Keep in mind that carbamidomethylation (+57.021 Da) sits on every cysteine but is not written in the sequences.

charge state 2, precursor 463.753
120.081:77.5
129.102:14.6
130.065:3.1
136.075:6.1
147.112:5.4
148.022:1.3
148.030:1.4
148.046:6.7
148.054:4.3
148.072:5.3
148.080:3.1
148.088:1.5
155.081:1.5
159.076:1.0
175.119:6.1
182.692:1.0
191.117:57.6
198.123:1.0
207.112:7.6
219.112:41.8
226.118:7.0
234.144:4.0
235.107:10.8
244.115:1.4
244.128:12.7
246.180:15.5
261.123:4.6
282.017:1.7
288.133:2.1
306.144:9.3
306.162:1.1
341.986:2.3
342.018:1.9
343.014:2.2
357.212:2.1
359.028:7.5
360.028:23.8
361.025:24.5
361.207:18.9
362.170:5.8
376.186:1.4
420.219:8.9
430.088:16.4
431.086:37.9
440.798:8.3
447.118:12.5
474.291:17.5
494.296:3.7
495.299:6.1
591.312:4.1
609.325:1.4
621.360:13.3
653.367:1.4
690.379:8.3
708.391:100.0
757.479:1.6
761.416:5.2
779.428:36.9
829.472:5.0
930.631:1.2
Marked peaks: 120.081 (imm F) | 159.076 (int(AS)) | 191.117 (a2) | 207.112 (int(SF-CO)) | 219.112 (b2) | 235.107 (int(SF)) | 244.128 (int(DK)) | 246.180 (y2) | 288.133 (b3-H2O) | 306.144 (b3) | 357.212 (int(IDK)) | 361.207 (y3) | 376.186 (int(FID)) | 474.291 (y4) | 621.360 (y5) | 690.379 (y6-H2O) | 708.391 (y6) | 761.416 (y7-H2O) | 779.428 (y7)
Candidate peptides:
- FASFIDKV (0.99)
Modified residues: none; Molecular formula: C45H67N9O12; Calculated mass: 925.4909 Da; Share of listed intensity explained: 63%; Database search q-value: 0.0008; Precursor neutral mass: 925.491 Da; Specificity: one end was not made by the enzyme

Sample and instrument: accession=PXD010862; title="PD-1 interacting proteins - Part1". Biological source: Mus musculus. Experimental condition: material: CD4+ effector T cells; extract: Strep-Tactin affinity purification of PD-1 complexes. enzyme=trypsin. Acquisition was done on Orbitrap Fusion Lumos. Where isotope peaks gave a fragment's charge, it was converted to its singly charged m/z.